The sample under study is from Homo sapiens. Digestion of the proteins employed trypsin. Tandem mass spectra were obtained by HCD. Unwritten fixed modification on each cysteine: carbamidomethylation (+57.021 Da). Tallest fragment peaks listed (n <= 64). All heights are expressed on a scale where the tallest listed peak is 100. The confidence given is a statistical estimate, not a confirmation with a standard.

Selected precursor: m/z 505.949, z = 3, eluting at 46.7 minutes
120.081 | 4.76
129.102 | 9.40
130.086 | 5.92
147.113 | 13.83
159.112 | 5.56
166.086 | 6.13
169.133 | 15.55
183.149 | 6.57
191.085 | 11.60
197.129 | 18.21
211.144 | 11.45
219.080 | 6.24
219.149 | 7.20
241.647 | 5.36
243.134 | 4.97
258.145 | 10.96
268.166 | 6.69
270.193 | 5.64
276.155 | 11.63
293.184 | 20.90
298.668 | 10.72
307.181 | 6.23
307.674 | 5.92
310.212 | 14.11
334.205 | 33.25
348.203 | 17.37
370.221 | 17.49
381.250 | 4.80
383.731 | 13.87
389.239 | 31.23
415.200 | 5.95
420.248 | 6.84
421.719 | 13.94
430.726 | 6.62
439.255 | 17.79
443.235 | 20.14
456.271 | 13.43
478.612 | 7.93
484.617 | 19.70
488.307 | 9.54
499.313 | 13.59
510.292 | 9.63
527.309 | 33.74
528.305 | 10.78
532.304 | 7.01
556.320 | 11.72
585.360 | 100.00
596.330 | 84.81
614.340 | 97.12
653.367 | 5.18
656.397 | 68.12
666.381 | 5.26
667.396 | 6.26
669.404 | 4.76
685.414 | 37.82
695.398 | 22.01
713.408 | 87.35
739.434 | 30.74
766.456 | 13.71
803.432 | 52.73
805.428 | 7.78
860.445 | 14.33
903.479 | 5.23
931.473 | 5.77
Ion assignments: {"147.11": "y1 +K", "276.16": "y2 +E", "389.24": "y3 +L", "488.31": "y4 +V", "585.36": "y5 +P", "293.18": "y5++", "656.40": "y6 +A", "803.43": "y7 +M[+15.9949]", "270.19": "b2 +RL", "456.27": "b3 +W", "527.31": "b4 +A", "614.34": "b5 +S", "307.67": "b5++", "713.41": "b6 +V", "860.45": "b7 +M[+15.9949]", "430.73": "b7++", "931.47": "b8 +A", "129.10": "y1-H2O", "130.09": "y1-NH3", "258.15": "y2-H2O", "739.43": "y7-CH4SO", "596.33": "b5-H2O", "298.67": "b5-H2O++", "695.40": "b6-H2O", "348.20": "b6-H2O++", "421.72": "b7-H2O++", "499.31": "a4", "685.41": "a6", "484.62": "parent-CH4SO+++", "169.13": "int(PV-CO)", "191.09": "int(M[+15.9949]A-CO)", "197.13": "int(PV)", "219.08": "int(M[+15.9949]A)", "243.13": "int(LE)", "268.17": "int(APV)", "310.21": "int(PVL)", "381.25": "int(APVL)", "415.20": "int(VM[+15.9949]AP)", "439.26": "int(PVLE)"}
Peptide: RLWASVM[+15.9949]APVLEK (secure, 99%)
Calculated monoisotopic mass: 1514.8279 Da | Bond coverage: 11 of 12 | Source protein: Pleckstrin homology domain-containing family G member 5 (PLEKHG5, O94827) | Residues: 396-408 | Species: Homo sapiens | Neutral mass: 1514.825 Da